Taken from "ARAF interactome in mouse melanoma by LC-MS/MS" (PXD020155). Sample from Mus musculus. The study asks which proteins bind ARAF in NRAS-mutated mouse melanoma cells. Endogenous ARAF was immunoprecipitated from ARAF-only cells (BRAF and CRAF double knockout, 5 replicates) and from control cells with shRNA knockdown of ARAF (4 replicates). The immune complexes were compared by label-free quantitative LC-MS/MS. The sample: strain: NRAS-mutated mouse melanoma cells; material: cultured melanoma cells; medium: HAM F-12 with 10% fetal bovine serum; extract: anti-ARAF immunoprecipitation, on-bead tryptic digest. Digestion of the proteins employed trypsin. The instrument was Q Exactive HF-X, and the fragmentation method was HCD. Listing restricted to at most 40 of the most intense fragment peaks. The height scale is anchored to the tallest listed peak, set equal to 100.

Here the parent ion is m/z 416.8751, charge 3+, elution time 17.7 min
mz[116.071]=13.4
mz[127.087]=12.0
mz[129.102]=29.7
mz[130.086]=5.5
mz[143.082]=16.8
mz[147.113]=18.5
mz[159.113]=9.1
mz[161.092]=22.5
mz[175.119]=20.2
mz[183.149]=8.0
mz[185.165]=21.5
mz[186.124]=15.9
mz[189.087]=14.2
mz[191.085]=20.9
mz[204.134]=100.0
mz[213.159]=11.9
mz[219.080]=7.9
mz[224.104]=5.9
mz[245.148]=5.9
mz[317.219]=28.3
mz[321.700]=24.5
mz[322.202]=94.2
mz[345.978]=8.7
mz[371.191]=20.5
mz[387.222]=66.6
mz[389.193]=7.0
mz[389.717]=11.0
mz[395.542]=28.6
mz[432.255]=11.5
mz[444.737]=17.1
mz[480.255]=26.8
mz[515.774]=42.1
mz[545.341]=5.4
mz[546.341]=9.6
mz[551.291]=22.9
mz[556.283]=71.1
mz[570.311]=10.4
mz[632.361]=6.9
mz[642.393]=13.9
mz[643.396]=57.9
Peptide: M(+15.99)AAADSVQQRR (0.99)
Molecular formula: C48H85N19O18S; Calculated monoisotopic mass: 1247.6041 Da; Precursor error: -0.5 ppm; Precursor neutral mass: 1247.603 Da; Order not shown by the fragments: S6-R10
Assigned peaks:
175.119	y1
191.085	a2
219.080	b2
387.222	y6 2+
395.542	prec-CH4SO 3+
444.737	y7 2+
480.255	y8 2+
515.774	y9 2+
551.291	y10 2+
570.311	y4-NH3